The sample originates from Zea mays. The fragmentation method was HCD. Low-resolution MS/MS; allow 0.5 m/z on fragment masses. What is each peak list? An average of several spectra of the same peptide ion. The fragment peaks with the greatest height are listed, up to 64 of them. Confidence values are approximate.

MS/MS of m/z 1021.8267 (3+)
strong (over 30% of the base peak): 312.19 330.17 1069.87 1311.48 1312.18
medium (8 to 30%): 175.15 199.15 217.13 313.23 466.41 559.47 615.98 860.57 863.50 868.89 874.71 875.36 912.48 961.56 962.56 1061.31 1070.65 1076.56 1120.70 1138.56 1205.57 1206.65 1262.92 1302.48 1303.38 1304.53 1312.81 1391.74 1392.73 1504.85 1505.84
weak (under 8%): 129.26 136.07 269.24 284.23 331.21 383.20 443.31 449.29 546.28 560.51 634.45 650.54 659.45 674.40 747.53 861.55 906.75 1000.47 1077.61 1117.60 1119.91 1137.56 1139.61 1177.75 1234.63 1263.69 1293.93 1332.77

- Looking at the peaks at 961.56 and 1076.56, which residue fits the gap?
  Spacing 115.00 -> aspartate (D), residue mass 115.03.

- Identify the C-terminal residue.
  Residue: arginine (R).

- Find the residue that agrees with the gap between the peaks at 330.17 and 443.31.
  It works out to 113.14, which fits leucine or isoleucine (L/I) (residue mass 113.08).

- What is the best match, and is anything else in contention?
  DTILPGNNTPPSSHQISVEDTWQELER (prob. 99%)

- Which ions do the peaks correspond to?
  y1 at 175.15 | b2-H2O at 199.15 | b2 at 217.13 | b3-H2O at 312.19 | b3 at 330.17 | b4 at 443.31 | y4 at 546.28 | y5 at 674.40 | y6 at 860.57 | y6 iso1 at 861.55 | y23 3+ at 874.71 | y24 3+ at 912.48 | y7 at 961.56 | y7 iso1 at 962.56 | y18 2+ at 1069.87 | y8 at 1076.56 | y8 iso1 at 1077.61 | b11 at 1120.70 | y9 at 1205.57 | y9 iso1 at 1206.65 | y22 2+ at 1262.92 | y23 2+ at 1311.48 | y11 at 1391.74 | y11 iso1 at 1392.73 | y12 at 1504.85 | y12 iso1 at 1505.84

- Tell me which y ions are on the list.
  y1, y4, y5, y6, y7, y8, y9, y11, y12, y18, y22, y23 and y24.